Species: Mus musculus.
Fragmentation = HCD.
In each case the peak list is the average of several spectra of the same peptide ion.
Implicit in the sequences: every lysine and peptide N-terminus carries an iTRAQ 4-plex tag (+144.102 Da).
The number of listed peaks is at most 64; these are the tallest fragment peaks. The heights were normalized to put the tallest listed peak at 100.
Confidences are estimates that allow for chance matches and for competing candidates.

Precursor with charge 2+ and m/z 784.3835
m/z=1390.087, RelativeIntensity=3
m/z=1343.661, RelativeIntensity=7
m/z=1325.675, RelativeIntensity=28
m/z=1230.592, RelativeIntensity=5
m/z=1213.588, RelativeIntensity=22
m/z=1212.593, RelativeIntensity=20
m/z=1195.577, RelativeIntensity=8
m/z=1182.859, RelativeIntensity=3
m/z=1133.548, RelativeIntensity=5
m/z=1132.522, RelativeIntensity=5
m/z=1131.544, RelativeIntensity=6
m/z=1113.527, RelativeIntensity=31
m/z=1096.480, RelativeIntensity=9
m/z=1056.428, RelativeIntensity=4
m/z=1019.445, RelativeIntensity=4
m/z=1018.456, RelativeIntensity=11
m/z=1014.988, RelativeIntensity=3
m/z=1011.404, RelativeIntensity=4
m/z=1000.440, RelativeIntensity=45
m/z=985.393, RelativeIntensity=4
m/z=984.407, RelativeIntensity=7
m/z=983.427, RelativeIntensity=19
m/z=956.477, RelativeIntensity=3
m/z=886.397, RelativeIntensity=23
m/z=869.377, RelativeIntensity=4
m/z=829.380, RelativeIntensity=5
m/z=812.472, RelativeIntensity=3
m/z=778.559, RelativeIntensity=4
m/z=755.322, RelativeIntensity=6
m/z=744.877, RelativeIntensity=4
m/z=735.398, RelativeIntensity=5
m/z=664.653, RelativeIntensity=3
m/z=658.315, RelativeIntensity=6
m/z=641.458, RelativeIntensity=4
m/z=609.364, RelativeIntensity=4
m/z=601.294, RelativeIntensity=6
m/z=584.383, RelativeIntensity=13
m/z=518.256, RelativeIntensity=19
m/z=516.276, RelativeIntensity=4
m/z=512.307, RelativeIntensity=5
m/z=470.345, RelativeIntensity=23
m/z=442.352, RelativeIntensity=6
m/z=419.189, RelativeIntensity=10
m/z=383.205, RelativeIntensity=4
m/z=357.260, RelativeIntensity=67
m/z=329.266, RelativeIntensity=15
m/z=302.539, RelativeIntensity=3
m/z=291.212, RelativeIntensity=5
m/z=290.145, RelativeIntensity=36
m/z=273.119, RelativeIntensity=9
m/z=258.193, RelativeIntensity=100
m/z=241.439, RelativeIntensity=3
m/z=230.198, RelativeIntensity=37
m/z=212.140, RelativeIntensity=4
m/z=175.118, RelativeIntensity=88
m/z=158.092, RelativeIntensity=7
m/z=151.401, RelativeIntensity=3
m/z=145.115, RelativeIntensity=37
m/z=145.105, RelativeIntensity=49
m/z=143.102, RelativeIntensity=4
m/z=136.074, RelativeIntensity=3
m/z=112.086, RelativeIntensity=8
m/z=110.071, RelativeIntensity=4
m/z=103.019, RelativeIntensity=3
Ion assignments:
ion	m/z
y1	175.118
y2	290.145
y3	419.189
y4	518.256
b1	258.193
b2	357.260
b3	470.345
b4	584.383
b7	812.472
y1-NH3	158.092
y2-NH3	273.119
y5-H3PO4	601.294
y6-H3PO4	658.315
y8-H3PO4	829.380
y9-H3PO4	886.397
y10-H3PO4	1000.440
y11-H3PO4	1113.527
y12-H3PO4	1212.593
a1	230.198
a2	329.266
a3	442.352
precursor-H3PO4++	735.398
Imm-R-NH3	112.086
y12-H3PO4 M+1	1213.588
Suggested sequence: LVINGGNGT[+79.9663]VEDR
Probability correct: 99%
Lower-ranked matches: none found
Molecular formula: C59[13C]3H107N19[15N]O25P | Calculated mass: 1566.7525 Da | Intensity explained: 67% | Protein match: CD44 antigen (Cd44, P15379) | Position in protein: 718-730 | Taxon: Mus musculus